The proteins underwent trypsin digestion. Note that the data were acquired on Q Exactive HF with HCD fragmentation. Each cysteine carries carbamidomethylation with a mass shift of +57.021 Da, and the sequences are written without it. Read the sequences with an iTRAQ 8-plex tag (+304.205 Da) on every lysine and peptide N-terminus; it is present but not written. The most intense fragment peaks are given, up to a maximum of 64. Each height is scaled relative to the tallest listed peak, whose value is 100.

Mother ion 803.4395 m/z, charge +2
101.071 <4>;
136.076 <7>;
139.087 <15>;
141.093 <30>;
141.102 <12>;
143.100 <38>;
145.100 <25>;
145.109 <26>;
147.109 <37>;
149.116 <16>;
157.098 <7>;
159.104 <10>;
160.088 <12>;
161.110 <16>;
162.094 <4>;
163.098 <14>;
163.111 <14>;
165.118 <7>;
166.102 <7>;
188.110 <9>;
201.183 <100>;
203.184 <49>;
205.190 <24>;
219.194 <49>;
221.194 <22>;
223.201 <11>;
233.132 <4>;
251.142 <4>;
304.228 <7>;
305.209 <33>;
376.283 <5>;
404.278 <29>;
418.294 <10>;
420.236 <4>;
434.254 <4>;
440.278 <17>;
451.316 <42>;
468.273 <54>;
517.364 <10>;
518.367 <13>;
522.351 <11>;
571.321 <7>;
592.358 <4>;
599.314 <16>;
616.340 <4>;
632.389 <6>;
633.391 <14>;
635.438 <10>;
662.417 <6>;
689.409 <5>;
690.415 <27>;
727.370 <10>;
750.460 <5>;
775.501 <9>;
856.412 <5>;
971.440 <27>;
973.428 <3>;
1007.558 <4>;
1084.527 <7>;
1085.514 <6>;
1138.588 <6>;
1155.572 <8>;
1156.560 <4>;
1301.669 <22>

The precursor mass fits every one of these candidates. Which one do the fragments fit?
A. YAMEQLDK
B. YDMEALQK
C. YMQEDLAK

Result: C, YMQEDLAK.

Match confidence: secure, 99%
Labelled peaks:
451.316,y1 +K
522.351,y2 +A
635.438,y3 +L
750.460,y4 +D
1007.558,y6 +QE
1138.588,y7 +M
468.273,b1 +Y
599.314,b2 +M
727.370,b3 +Q
856.412,b4 +E
971.440,b5 +D
1084.527,b6 +L
1155.572,b7 +A
440.278,a1
571.321,a2
101.071,imm. Q
136.076,imm. Y
305.209,whole tag